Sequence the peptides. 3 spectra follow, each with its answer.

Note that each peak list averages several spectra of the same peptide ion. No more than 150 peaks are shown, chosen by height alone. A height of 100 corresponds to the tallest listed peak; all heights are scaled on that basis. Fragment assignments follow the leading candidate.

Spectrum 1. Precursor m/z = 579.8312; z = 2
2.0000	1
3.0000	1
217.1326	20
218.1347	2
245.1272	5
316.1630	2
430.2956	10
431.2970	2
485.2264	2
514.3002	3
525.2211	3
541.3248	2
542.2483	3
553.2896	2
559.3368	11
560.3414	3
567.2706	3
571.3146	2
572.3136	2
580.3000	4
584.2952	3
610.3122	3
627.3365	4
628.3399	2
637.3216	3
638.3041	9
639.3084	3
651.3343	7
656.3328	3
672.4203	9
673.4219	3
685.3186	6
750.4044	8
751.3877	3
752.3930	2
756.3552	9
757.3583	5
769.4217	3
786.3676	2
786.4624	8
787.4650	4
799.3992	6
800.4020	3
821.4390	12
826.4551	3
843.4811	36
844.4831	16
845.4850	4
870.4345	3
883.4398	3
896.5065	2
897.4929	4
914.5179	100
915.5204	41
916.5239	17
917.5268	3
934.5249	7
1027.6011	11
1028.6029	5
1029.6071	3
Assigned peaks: 430.2956: y_4, 559.3368: y_5, 672.4203: y_6, 786.4624: y_7, 843.4811: y_8, 914.5179: y_9, 1027.6011: y_10, 514.3002: y_10++, 245.1272: b_2, 316.1630: b_3, 786.3676: b_8, 541.3248: y_5-H2O, 826.4551: y_8-NH3, 896.5065: y_9-H2O, 897.4929: y_9-NH3, 217.1326: a_2, 571.3146: p-NH3++, 218.1347: a_2 M+1, 431.2970: y_4 M+1, 560.3414: y_5 M+1, 673.4219: y_6 M+1, 787.4650: y_7 M+1, 844.4831: y_8 M+1, 845.4850: y_8 M+2, 915.5204: y_9 M+1, 916.5239: y_9 M+2, 917.5268: y_9 M+3, 1028.6029: y_10 M+1, 1029.6071: y_10 M+2
Proposed sequence: MIAGNLEGLIK
Posterior probability: 0.99

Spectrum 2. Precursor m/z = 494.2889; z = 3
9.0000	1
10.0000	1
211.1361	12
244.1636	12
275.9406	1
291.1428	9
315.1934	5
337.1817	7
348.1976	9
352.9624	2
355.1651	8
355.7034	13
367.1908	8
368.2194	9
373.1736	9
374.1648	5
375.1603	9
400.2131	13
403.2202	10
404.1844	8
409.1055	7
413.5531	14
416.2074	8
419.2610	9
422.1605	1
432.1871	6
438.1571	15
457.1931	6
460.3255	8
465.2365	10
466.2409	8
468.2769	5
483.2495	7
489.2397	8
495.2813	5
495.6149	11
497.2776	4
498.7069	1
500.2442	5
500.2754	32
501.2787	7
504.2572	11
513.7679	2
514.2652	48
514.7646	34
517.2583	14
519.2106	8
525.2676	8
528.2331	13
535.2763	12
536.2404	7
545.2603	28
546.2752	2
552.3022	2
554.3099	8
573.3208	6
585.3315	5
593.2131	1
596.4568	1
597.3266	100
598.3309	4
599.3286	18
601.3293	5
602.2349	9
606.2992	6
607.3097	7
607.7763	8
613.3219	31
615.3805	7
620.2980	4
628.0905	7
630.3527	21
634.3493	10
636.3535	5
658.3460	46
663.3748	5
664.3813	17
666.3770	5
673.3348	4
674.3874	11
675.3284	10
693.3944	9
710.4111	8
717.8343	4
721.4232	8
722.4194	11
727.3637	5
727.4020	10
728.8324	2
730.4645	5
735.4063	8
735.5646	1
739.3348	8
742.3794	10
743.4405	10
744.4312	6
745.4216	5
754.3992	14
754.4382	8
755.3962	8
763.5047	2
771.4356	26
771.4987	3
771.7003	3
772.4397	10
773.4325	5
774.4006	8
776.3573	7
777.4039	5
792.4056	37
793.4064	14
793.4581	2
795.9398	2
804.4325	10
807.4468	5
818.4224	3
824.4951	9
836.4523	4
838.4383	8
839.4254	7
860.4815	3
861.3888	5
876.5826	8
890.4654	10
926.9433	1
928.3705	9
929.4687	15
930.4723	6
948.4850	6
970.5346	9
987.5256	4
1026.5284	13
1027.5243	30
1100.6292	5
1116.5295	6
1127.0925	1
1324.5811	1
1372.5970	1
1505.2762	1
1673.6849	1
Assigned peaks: 244.1636: y_2, 315.1934: y_3, 500.2754: y_5, 597.3266: y_6, 710.4111: y_7, 355.7034: y_7++, 545.2603: b_5, 658.3460: b_6, 771.4356: b_7, 483.2495: y_5-NH3, 693.3944: y_7-NH3, 528.2331: b_5-NH3, 754.3992: b_7-NH3, 630.3527: a_6, 743.4405: a_7, 375.1603: int(PNY), 432.1871: int(GPNY), 601.3293: int(PNYLL), 501.2787: y_5 M+1, 598.3309: y_6 M+1, 744.4312: a_7 M+1, 755.3962: b_7-NH3 M+1, 772.4397: b_7 M+1, 773.4325: b_7 M+2
Proposed sequence: LGPNYLLLPANAPK
Posterior probability: 0.99

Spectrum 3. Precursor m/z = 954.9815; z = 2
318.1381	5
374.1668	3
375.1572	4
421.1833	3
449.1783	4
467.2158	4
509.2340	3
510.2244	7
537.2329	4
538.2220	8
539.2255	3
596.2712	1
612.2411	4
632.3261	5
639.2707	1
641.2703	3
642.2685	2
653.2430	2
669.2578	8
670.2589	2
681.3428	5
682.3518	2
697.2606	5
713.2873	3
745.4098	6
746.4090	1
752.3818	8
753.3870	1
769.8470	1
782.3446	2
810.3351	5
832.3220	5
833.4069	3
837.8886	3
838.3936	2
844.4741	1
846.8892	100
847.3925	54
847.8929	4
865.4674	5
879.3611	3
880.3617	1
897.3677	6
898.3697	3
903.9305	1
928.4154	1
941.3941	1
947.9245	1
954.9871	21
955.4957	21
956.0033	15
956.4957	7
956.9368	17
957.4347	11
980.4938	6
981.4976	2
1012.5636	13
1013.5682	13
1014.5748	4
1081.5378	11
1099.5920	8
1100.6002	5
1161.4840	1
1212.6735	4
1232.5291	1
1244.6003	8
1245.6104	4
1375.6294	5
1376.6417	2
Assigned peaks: 632.3261: y_5, 745.4098: y_6, 844.4741: y_7, 1012.5636: y_9, 1099.5920: y_10, 1212.6735: y_11, 374.1668: b_3, 537.2329: b_4, 697.2606: b_5, 810.3351: b_6, 897.3677: b_7, 879.3611: b_7-H2O, 509.2340: a_4, 669.2578: a_5, 782.3446: a_6, 670.2589: a_5 M+1, 746.4090: y_6 M+1, 880.3617: b_7-H2O M+1, 898.3697: b_7 M+1, 1013.5682: y_9 M+1, 1014.5748: y_9 M+2, 1100.6002: y_10 M+1
Proposed sequence: LMEYC(cam)LSPAVITLQDR
Posterior probability: 0.99

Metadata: Sampled organism(s): Zea mays. Precursor fragmentation: CID.